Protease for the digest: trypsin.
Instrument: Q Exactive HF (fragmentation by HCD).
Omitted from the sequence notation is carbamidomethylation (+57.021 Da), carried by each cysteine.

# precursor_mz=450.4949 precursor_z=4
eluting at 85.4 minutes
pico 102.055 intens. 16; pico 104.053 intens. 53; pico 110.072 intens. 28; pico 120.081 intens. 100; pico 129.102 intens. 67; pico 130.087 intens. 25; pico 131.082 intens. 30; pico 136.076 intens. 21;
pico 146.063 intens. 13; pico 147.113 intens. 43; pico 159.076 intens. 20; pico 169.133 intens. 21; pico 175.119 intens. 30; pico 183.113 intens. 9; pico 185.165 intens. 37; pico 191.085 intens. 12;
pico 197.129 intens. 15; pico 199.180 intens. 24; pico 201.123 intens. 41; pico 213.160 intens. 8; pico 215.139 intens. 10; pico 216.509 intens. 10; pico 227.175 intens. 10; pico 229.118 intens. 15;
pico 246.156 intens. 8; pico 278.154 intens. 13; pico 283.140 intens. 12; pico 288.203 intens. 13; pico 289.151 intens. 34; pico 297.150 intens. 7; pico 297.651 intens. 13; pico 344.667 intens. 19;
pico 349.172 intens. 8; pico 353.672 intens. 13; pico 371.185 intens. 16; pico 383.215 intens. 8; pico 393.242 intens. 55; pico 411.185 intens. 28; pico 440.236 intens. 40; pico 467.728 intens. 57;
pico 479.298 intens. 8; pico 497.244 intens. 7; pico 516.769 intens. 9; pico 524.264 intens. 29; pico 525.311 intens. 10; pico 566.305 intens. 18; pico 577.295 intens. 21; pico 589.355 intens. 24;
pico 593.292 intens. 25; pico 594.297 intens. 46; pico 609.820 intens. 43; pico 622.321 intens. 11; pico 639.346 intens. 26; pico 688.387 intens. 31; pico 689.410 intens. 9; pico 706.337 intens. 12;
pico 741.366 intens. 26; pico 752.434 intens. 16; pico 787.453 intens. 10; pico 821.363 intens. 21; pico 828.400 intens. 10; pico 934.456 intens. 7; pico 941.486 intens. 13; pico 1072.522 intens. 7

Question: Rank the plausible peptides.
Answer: {"DLKPANILLDEHGHAR": "99%"}

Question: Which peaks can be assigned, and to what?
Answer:
102.055 E immonium
110.072 H immonium
175.119 y1
201.123 a2
229.118 b2
246.156 y2
283.140 internal PAN
289.151 y5 2+
344.667 y6-H2O 2+
353.672 y6 2+
383.215 y3
411.185 y7 2+
440.236 y4
467.728 y8 2+
577.295 y5
622.321 b6-NH3
639.346 b6
706.337 y6
752.434 b7
821.363 y7
934.456 y8

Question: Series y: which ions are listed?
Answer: y1, y2, y3, y4, y5, y6, y7 and y8.

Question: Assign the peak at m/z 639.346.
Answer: The annotation at m/z 639.346 is b6, which stands for the first 6 residues (DLKPAN), charge 1+.